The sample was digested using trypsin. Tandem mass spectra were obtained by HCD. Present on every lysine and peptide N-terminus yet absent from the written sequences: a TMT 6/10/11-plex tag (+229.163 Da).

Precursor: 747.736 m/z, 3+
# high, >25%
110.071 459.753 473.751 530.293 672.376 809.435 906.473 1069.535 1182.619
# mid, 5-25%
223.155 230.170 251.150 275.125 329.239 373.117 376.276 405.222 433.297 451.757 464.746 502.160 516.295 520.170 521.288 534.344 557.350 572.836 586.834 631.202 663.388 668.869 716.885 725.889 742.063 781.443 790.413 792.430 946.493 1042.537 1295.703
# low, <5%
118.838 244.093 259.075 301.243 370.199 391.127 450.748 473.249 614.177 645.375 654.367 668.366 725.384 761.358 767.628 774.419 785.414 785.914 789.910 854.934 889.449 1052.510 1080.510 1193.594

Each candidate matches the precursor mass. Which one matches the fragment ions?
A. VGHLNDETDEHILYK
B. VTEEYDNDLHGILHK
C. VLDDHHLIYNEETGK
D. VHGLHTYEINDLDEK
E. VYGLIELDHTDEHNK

VLDDHHLIYNEETGK, labeled C.

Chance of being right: 99%
Annotation:
473.75: b6++
110.07: imm H
809.44: b5
530.29: b7++
1069.54: y7
672.38: b4
1182.62: y8
906.47: y6
534.34: y3
586.83: b8++
663.39: y4
792.43: y5
433.30: y2
230.17: cleaved tag
557.35: b3
1295.70: y9
251.15: int. HL
464.75: b6-H2O++
781.44: a5
742.06: prec-NH3+++
521.29: b7-H2O++
405.22: b5++
716.89: y10++
946.49: b6
376.28: y1
725.89: b10++ iso1
275.13: int. HH
668.87: b9++ iso1
790.41: b11++ iso1
329.24: b1
223.16: int. HL-CO
244.09: int. NE
668.37: b9++
785.91: y11++ iso1
725.38: b10++
1052.51: y7-NH3
889.45: y6-NH3
789.91: b11++
774.42: y5-H2O
785.41: y11++
645.38: y4-H2O
654.37: b4-H2O
301.24: a1